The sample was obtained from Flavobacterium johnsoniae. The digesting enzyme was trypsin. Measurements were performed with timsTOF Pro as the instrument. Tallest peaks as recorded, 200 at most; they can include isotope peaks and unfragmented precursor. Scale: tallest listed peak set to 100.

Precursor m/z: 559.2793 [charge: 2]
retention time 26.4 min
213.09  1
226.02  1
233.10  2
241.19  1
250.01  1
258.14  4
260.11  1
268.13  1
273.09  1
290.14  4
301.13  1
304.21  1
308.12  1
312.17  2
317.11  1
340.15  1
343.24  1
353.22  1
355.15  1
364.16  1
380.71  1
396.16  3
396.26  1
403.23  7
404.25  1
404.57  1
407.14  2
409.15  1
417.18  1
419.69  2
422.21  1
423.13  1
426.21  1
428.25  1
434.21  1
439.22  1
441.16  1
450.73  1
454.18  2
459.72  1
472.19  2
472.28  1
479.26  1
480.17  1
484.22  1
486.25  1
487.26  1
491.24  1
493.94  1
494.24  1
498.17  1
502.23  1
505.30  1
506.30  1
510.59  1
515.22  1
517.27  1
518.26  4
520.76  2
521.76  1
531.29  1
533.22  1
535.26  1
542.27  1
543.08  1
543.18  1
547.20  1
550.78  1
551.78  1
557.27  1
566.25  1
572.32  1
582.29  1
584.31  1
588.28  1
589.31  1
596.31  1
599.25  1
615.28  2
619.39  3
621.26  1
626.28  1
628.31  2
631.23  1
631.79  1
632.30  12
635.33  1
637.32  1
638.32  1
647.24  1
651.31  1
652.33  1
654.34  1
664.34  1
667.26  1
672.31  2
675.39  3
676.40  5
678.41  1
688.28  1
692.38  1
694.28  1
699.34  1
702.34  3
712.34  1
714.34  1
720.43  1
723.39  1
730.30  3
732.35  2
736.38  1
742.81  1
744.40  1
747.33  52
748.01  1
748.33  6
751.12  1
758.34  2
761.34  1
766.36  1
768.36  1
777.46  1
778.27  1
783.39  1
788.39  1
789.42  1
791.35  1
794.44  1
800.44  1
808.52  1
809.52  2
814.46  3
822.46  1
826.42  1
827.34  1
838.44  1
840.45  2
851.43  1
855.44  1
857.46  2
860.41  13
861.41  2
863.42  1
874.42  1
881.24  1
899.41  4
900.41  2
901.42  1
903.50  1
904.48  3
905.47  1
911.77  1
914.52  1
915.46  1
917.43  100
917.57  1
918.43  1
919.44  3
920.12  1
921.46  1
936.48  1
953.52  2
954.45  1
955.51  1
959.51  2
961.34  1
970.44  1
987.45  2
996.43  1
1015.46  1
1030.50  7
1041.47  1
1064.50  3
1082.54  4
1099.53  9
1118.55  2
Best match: SIGLDNDIDR
Confidence: high
Chemical formula: C45H76N14O19
Cleavages seen: 6 of 9
Source protein: Methionine-gamma-lyase (SAMN05444388_106131, A0A1M5Q035)
Species: Flavobacterium johnsoniae
Cleavage: one end was not made by the enzyme
Residues the ladder does not order: S1-I2, I8-R10
Peak annotations: b4-H2O (353.22), y3 (403.23), b5 (486.25), b5 isotope (487.26), y4 (518.26), b6-H2O (582.29), y5-NH3 (615.28), y5 (632.30), y6-NH3 (730.30), y6 (747.33), y6 isotope (748.33), y7 (860.41), y7 isotope (861.41), y8-H2O (899.41), y8-H2O isotope (900.41), y8-H2O 2nd isotope (901.42), y8 (917.43), y8 isotope (918.43)